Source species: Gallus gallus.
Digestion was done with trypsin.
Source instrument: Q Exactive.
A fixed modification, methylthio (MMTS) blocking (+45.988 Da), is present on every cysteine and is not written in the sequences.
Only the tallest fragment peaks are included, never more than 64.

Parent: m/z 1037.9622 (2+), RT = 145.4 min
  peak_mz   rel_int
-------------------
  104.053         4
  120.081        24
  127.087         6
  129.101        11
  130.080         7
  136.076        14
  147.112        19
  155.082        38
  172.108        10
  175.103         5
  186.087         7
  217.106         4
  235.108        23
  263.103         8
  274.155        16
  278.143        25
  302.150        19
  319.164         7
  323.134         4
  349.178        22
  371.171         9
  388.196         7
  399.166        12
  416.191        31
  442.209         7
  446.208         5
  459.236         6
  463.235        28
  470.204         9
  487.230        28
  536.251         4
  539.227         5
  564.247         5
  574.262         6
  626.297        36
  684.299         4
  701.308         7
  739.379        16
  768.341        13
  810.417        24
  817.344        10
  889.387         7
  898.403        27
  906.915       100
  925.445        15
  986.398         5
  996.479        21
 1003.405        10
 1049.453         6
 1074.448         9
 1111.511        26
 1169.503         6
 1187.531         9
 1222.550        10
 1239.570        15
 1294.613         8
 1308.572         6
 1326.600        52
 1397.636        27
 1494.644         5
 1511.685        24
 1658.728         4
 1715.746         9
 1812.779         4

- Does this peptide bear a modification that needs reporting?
  No, none.

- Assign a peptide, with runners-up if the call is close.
  DFPGFNASQDADALYNAMK, probability 0.99

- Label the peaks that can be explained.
  147.112 = y1, 463.235 = y4, 626.297 = y5, 739.379 = y6, 810.417 = y7, 925.445 = y8, 996.479 = y9, 1111.511 = y10, 1239.570 = y11, 1326.600 = y12, 1397.636 = y13, 1511.685 = y14, 1658.728 = y15, 906.915 = y17^2+, 263.103 = b2, 564.247 = b5, 129.101 = y1-H2O, 446.208 = y4-NH3, 1222.550 = y11-NH3, 1308.572 = y12-H2O, 1494.644 = y14-NH3, 898.403 = y17-NH3^2+, 399.166 = b4-H2O, 235.108 = a2, 536.251 = a5, 127.087 = int PG-CO, 155.082 = int PG, 186.087 = int NA, 302.150 = int FPG, 416.191 = int PGFN, 487.230 = int PGFNA, 574.262 = int PGFNAS, 104.053 = imm. M, 120.081 = imm. F, 136.076 = imm. Y

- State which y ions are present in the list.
  y1, y4, y5, y6, y7, y8, y9, y10, y11, y12, y13, y14, y15 and y17.

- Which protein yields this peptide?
  Annexin (Q6B344), residues 14 to 32 (other genes whose proteins hold it: 1).